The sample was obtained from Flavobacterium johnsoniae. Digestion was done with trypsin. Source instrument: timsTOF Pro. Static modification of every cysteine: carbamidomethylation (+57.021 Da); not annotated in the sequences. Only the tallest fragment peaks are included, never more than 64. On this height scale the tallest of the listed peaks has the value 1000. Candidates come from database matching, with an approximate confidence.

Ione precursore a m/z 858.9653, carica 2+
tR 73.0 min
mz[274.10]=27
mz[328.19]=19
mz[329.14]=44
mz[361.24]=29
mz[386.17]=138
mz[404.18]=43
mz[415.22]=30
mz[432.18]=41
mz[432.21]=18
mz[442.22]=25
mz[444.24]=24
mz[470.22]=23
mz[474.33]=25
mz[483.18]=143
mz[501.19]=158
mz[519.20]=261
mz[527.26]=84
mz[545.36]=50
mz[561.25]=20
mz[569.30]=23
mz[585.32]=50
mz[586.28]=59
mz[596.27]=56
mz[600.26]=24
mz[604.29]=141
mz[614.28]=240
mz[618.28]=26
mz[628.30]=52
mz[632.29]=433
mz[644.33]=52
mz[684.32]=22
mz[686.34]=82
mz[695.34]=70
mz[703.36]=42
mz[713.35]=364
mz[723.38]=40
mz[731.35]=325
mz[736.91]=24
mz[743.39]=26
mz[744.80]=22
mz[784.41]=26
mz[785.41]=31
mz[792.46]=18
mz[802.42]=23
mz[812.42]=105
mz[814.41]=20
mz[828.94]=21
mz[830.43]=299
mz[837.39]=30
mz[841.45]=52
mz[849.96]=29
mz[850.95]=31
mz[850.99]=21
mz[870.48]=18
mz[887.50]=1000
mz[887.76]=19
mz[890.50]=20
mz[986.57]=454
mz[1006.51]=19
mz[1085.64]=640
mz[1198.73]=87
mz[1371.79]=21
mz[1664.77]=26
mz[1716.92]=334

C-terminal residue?
The residue is lysine (K).

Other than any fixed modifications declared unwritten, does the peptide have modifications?
No reportable modification.

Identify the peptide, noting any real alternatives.
SGTTGDIVVPNMAITIK
Confidence in the match: confident
Lower-ranked matches: none found

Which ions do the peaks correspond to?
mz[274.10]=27 ?
mz[328.19]=19 int(DIV)
mz[329.14]=44 b4-H2O
mz[361.24]=29 y3
mz[386.17]=138 b5-H2O
mz[404.18]=43 b5
mz[415.22]=30 ?
mz[432.18]=41 ?
mz[432.21]=18 ?
mz[442.22]=25 ?
mz[444.24]=24 ?
mz[470.22]=23 ?
mz[474.33]=25 y4
mz[483.18]=143 ?
mz[501.19]=158 b6-H2O
mz[519.20]=261 b6
mz[527.26]=84 int(PNMAI)
mz[545.36]=50 y5
mz[561.25]=20 ?
mz[569.30]=23 ?
mz[585.32]=50 ?
mz[586.28]=59 ?
mz[596.27]=56 ?
mz[600.26]=24 ?
mz[604.29]=141 a7
mz[614.28]=240 b7-H2O
mz[618.28]=26 ?
mz[628.30]=52 ?
mz[632.29]=433 b7
mz[644.33]=52 ?
mz[684.32]=22 ?
mz[686.34]=82 ?
mz[695.34]=70 ?
mz[703.36]=42 a8
mz[713.35]=364 b8-H2O
mz[723.38]=40 ?
mz[731.35]=325 b8
mz[736.91]=24 ?
mz[743.39]=26 ?
mz[744.80]=22 ?
mz[784.41]=26 ?
mz[785.41]=31 ?
mz[792.46]=18 ?
mz[802.42]=23 ?
mz[812.42]=105 b9-H2O
mz[814.41]=20 ?
mz[828.94]=21 ?
mz[830.43]=299 b9
mz[837.39]=30 ?
mz[841.45]=52 ?
mz[849.96]=29 p-H2O++
mz[850.95]=31 ?
mz[850.99]=21 ?
mz[870.48]=18 y8-NH3
mz[887.50]=1000 y8
mz[887.76]=19 ?
mz[890.50]=20 ?
mz[986.57]=454 y9
mz[1006.51]=19 ?
mz[1085.64]=640 y10
mz[1198.73]=87 y11
mz[1371.79]=21 ?
mz[1664.77]=26 ?
mz[1716.92]=334 p

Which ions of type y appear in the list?
y3, y4, y5, y8, y9, y10 and y11.

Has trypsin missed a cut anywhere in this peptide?
None were missed.

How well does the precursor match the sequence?
The calculated m/z comes out at 858.9637, for an error of +1.9 ppm.

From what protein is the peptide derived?
Cell wall anchor protein (SAMN05444388_104288, A0A1M5MSK1), residues 480 to 496.